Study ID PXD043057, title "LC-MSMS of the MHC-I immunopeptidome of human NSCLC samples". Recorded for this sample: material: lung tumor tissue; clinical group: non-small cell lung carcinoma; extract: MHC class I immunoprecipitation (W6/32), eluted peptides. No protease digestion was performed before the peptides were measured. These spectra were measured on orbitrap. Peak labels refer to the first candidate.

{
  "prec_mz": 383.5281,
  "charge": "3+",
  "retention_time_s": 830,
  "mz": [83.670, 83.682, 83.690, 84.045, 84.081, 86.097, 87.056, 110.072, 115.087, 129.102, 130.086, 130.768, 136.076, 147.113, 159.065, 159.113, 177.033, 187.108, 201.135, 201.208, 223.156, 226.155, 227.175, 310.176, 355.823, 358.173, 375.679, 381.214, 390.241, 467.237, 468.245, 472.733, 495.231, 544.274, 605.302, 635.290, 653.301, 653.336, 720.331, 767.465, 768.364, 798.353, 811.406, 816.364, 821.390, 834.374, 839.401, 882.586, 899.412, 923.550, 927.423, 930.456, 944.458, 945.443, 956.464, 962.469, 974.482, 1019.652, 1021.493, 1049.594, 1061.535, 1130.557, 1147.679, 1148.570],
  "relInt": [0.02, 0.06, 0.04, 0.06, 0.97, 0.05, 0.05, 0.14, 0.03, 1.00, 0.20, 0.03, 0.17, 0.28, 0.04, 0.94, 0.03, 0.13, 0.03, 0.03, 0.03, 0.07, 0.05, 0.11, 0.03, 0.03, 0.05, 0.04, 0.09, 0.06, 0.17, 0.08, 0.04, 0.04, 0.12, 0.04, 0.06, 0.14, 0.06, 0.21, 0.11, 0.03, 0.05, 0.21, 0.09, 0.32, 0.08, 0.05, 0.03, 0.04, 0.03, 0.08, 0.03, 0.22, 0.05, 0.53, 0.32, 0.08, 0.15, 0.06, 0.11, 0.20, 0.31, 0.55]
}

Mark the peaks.
147.113 (y1 +K); 310.176 (y2 +Y); 381.214 (y3 +A); 468.245 (y4 +S); 605.302 (y5 +H); 720.331 (y6 +D); 834.374 (y7 +N); 962.469 (y8 +K); 1061.535 (y9 +V); 187.108 (b2 +SV); 544.274 (b5 +KND); 768.364 (b7 +HS); 839.401 (b8 +A); 129.102 (y1-H2O); 130.086 (y1-NH3); 816.364 (y7-H2O); 944.458 (y8-H2O); 945.443 (y8-NH3); 472.733 (y8-H2O 2+); 375.679 (b7-H2O 2+); 821.390 (b8-H2O); 159.113 (a2); 811.406 (a8); 1148.570 (precursor); 358.173 (int(KND)); 495.231 (int(KNDH)); 84.081 (imm K-NH3); 87.056 (imm N); 110.072 (imm H); 136.076 (imm Y)

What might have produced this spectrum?
SVKNDHSAYK (confident, 99%)

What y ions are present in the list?
y1, y2, y3, y4, y5, y6, y7, y8 and y9.

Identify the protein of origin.
Cytoplasmic FMR1-interacting protein 1 (CYFIP1, Q7L576), residues 180 to 189; it is shared, with other genes numbering 1.

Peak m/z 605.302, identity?
m/z 605.302 represents y5, namely the last 5 residues (HSAYK), charge 1+.